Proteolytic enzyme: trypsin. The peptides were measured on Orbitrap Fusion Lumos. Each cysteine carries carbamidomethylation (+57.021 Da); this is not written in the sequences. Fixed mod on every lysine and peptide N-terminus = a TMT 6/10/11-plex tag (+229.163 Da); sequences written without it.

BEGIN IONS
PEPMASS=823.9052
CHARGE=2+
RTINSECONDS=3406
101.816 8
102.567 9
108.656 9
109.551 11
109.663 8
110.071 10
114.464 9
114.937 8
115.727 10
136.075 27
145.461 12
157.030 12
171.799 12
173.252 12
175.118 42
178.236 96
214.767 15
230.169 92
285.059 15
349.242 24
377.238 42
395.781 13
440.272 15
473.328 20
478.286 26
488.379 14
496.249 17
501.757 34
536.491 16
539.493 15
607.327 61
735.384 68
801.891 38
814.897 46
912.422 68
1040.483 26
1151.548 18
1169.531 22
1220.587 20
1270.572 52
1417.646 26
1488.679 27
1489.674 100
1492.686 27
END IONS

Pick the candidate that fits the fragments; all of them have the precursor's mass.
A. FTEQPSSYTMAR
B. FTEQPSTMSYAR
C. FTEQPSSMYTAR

Which one? B, FTEQPSTMSYAR.

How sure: confident
Identified fragments:
y1: 175.118
y4: 496.249
y8: 912.422
y9: 1040.483
y10: 1169.531
y11: 1270.572
b1: 377.238
b2: 478.286
b3: 607.327
b4: 735.384
b8: 1151.548
b9-H2O: 1220.587
a1: 349.242
prec-H2O++: 814.897
imm Y: 136.075
tag ion: 230.169